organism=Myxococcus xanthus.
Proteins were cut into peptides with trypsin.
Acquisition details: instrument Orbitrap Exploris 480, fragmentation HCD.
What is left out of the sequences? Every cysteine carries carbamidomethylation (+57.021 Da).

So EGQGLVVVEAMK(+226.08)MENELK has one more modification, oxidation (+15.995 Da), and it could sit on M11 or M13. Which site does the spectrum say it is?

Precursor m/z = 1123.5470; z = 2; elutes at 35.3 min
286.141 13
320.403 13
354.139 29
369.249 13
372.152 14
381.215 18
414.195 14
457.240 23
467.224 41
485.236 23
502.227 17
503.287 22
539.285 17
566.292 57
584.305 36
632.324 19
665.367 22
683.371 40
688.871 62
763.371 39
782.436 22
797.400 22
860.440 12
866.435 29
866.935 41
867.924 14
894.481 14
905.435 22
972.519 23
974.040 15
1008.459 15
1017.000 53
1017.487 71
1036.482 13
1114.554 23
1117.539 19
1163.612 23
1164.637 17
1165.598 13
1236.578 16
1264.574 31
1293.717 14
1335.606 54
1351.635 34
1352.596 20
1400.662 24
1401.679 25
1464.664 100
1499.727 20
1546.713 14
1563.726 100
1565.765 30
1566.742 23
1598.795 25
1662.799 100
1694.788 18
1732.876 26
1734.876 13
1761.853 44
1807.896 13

The modification is placed on M11, which gives EGQGLVVVEAM(+15.99)K(+226.08)MENELK. Localization to M11 is in line with y(6) at 763.371 and y(7) at 1117.539; localization to M13 is not.

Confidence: good
Assignments: y(4) = 503.287, y(5) +E = 632.324, y(6) +M = 763.371, y(7) +K(+226.08) = 1117.539, y(8) +M(+15.99) = 1264.574, y(9) +A = 1335.606, y(10) +E = 1464.664, y(11) +V = 1563.726, y(12) +V = 1662.799, y(13) +V = 1761.853, b(4) = 372.152, b(5) +L = 485.236, b(6) +V = 584.305, b(7) +V = 683.371, b(8) +V = 782.436, y(10)-CH4SO = 1400.662, y(11)-CH4SO = 1499.727, y(11)-NH3 = 1546.713, y(12)-CH4SO = 1598.795, b(4)-H2O = 354.139, b(5)-H2O = 467.224, b(6)-H2O = 566.292, b(7)-H2O = 665.367, a(5) = 457.240, p-H2O(2+) = 1114.554, int(GLVV) = 369.249